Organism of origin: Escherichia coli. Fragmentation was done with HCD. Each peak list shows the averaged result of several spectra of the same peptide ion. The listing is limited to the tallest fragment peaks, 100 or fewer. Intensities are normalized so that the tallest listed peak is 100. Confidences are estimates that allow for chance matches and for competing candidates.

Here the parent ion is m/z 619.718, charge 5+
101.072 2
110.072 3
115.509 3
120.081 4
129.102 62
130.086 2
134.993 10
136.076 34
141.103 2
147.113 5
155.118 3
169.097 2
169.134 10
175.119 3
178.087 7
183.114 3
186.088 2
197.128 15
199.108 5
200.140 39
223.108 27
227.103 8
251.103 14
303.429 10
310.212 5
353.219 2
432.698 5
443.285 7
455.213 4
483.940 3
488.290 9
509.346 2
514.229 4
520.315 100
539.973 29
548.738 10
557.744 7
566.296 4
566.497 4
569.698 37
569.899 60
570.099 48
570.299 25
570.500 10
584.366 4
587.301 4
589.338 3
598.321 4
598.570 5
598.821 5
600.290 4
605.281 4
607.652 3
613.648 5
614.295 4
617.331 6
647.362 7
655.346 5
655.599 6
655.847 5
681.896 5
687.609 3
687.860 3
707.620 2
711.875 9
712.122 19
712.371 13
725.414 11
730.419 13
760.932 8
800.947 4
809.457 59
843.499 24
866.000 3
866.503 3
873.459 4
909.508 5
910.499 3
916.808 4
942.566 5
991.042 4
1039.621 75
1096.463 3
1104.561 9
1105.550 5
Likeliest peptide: YSPELDSHGQYSLPASGKYELRVLQTR
Posterior probability: 90%
Modified residues: none; Molecular formula: C137H212N38O44; Backbone bonds with an ion: 12 of 26; Order not shown by the fragments: Y1-S2, P3-E4, L5-Q10, G17-K18, Y19-E20, L21-T26
What each peak is: 101.072 = imm Q, 110.072 = imm H, 136.076 = imm Y, 175.119 = y1+, 223.108 = a2+, 251.103 = b2+, 443.285 = y7++, 455.213 = int. PELD, 483.940 = y12+++, 539.973 = y14+++, 548.738 = b10-H2O++, 557.744 = b10++, 569.698 = y25^5, 569.899 = y25^5 M+1, 570.099 = y25^5 M+2, 570.299 = y25^5 M+3, 589.338 = y9++, 681.896 = y11++, 725.414 = y12++, 760.932 = y13++, 800.947 = y14-NH3++, 809.457 = y14++, 866.000 = y15++, 866.503 = y15++ M+1, 873.459 = y23+++, 909.508 = y16++, 991.042 = y17++, 1096.463 = b10-H2O+